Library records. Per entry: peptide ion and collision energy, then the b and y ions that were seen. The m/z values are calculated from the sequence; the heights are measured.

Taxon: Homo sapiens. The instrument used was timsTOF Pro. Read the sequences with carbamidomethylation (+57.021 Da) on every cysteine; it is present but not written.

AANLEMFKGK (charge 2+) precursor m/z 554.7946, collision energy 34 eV
moz:257.124, i:455, id:b3
moz:332.229, i:910, id:y3
moz:479.298, i:999, id:y4
moz:610.338, i:910, id:y5
moz:739.381, i:710, id:y6
moz:852.465, i:233, id:y7
moz:966.508, i:633, id:y8

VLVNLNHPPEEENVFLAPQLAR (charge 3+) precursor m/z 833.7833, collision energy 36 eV
moz:292.679, i:759, id:y5++
moz:359.240, i:387, id:y3
moz:458.274, i:460, id:y8++
moz:539.355, i:474, id:b5
moz:584.352, i:700, id:y5
moz:621.828, i:904, id:b11++
moz:653.398, i:839, id:b6
moz:655.389, i:576, id:y6
moz:686.349, i:503, id:b12++
moz:743.370, i:868, id:b13++
moz:768.473, i:999, id:y7
moz:790.457, i:306, id:b7
moz:792.904, i:583, id:b14++
moz:915.541, i:817, id:y8
moz:922.981, i:678, id:b16++
moz:958.499, i:744, id:b17++
moz:1014.609, i:438, id:y9
moz:1094.561, i:408, id:y19++
moz:1113.605, i:379, id:b10
moz:1128.652, i:547, id:y10
moz:1144.095, i:423, id:y20++
moz:1371.690, i:299, id:b12

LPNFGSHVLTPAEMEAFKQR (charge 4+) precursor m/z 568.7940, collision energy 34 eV
moz:426.722, i:811, id:b8++
moz:431.272, i:309, id:y3
moz:483.264, i:454, id:b9++
moz:555.274, i:702, id:y9++
moz:578.341, i:279, id:y4
moz:603.800, i:454, id:y10++
moz:649.378, i:999, id:y5
moz:654.324, i:466, id:y11++
moz:753.368, i:200, id:b7
moz:778.421, i:394, id:y6
moz:812.395, i:121, id:b15++
moz:852.436, i:248, id:b8
moz:909.461, i:254, id:y7
moz:965.520, i:490, id:b9
moz:974.491, i:654, id:y17++
moz:1038.504, i:430, id:y8
moz:1109.541, i:363, id:y9

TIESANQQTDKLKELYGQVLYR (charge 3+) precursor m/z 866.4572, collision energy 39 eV
moz:344.182, i:165, id:b3
moz:550.335, i:999, id:y4
moz:729.383, i:850, id:b13++
moz:850.447, i:694, id:b15++
moz:898.478, i:438, id:y7
moz:931.978, i:479, id:b16++
moz:1140.605, i:421, id:y9
moz:1192.116, i:644, id:y20++
moz:1216.580, i:297, id:b11
moz:1329.664, i:438, id:b12

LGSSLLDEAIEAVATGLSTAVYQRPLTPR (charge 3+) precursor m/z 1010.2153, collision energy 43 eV
moz:458.261, i:627, id:b5
moz:865.981, i:999, id:y16++
moz:1015.555, i:478, id:y19++
moz:1072.097, i:606, id:y20++
moz:1172.137, i:861, id:y22++
moz:1229.651, i:691, id:y23++
moz:1286.193, i:797, id:y24++

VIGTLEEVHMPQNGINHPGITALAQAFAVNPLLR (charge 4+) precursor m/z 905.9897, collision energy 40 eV
moz:498.340, i:374, id:y4
moz:564.830, i:910, id:y10++
moz:612.383, i:560, id:y5
moz:667.842, i:560, id:b12++
moz:711.451, i:382, id:y6
moz:782.488, i:374, id:y7
moz:841.467, i:495, id:b8
moz:929.557, i:999, id:y8
moz:1000.594, i:341, id:y9
moz:1109.566, i:495, id:b10
moz:1128.652, i:796, id:y10
moz:1155.089, i:666, id:b22++
moz:1211.631, i:634, id:b23++

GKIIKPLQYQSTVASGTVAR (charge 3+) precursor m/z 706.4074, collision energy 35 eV
moz:299.208, i:980, id:b3
moz:412.292, i:860, id:b4
moz:503.294, i:796, id:y5
moz:540.387, i:453, id:b5
moz:590.326, i:731, id:y6
moz:637.440, i:296, id:b6
moz:661.363, i:527, id:y7
moz:760.431, i:805, id:y8
moz:789.418, i:906, id:y15++
moz:853.465, i:583, id:y16++
moz:861.479, i:555, id:y9
moz:878.582, i:611, id:b8
moz:910.007, i:666, id:y17++
moz:948.511, i:426, id:y10
moz:1041.646, i:370, id:b9
moz:1076.569, i:999, id:y11
moz:1169.704, i:83, id:b10
moz:1357.784, i:204, id:b12

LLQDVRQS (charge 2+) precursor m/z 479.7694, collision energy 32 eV
moz:489.278, i:708, id:y4
moz:569.329, i:464, id:b5
moz:604.305, i:839, id:y5
moz:732.363, i:999, id:y6
moz:845.448, i:684, id:y7

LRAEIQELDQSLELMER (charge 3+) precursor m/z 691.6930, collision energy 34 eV
moz:304.162, i:744, id:y2
moz:548.286, i:891, id:y4
moz:583.356, i:646, id:b5
moz:677.329, i:500, id:y5
moz:711.415, i:539, id:b6
moz:790.413, i:411, id:y6
moz:840.457, i:999, id:b7
moz:877.445, i:490, id:y7
moz:953.541, i:274, id:b8
moz:1005.503, i:685, id:y8
moz:1120.530, i:598, id:y9